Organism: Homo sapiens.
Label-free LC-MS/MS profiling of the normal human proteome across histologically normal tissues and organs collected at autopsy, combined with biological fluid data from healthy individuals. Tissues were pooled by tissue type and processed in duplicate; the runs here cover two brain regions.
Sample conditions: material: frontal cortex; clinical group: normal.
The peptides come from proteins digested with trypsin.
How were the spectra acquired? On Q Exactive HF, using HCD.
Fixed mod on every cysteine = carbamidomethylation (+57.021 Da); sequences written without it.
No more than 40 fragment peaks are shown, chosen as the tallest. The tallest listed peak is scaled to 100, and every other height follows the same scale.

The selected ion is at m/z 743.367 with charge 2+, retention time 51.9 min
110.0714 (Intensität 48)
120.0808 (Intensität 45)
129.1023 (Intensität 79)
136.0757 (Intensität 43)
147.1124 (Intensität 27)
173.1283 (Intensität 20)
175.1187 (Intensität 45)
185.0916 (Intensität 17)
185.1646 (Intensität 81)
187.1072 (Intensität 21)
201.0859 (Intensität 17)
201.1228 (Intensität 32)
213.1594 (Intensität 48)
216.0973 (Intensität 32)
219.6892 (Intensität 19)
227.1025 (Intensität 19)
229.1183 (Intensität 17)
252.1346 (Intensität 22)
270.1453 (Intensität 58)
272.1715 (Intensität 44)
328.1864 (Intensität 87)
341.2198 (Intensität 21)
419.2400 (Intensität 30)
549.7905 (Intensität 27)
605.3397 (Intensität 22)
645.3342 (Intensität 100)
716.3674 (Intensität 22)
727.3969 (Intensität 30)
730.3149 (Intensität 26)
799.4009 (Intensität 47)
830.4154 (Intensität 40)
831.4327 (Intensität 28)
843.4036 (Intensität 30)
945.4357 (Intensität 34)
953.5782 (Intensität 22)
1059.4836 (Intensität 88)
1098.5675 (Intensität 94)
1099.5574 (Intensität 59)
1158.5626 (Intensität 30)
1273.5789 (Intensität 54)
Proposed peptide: VLDVNDNAPEFPR
Confidence: near certain, 99%
Chemical formula: C65H100N18O22; Calculated monoisotopic mass: 1484.7260 Da; Explained intensity: 50%; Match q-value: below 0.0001; Protein match: Cadherin-20 (CDH20, Q9HBT6); Precursor neutral mass: 1484.719 Da
Fragment ions:
ion	m/z
y1	175.1187
y2	272.1715
y3	419.2400
y5	645.3342
y6	716.3674
y7	830.4154
y8	945.4357
y9	1059.4836
y10	1158.5626
y11	1273.5789
b2	213.1594
b3	328.1864
a2	185.1646
int LD-CO	201.1228
int PE	227.1025
int LD	229.1183
immonium F	120.0808